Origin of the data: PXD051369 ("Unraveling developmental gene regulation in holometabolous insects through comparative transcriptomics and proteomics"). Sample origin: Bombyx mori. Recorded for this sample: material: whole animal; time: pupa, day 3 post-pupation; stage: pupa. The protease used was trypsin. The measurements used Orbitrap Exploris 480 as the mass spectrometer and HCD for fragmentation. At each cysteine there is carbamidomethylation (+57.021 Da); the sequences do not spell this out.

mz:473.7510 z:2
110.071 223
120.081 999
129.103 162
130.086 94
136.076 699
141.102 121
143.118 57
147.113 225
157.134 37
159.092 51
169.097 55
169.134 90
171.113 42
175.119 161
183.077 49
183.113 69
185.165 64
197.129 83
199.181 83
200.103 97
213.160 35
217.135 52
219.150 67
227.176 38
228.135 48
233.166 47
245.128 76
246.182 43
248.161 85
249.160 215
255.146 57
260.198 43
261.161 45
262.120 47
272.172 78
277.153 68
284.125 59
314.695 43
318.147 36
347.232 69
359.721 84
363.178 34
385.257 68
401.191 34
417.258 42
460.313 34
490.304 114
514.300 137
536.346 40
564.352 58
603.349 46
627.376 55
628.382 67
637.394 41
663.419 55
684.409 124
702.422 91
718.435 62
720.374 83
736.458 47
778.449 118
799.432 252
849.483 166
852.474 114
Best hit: FDGIEIPR
Probability: 0.90
Could also be: nothing close
Mods: none; Monoisotopic mass: 945.4920 Da; Precursor mass error: -4.8 ppm; Explained intensity: 28%; Bonds covered: 6 of 7; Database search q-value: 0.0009; Precursor neutral mass: 945.487 Da; Order not fixed by the main ion series: G3-I4
Peak annotations:
120.081  immonium F
799.432  y7
175.119  y1
514.300  y4
684.409  y6
272.172  y2
385.257  y3
255.146  y2-17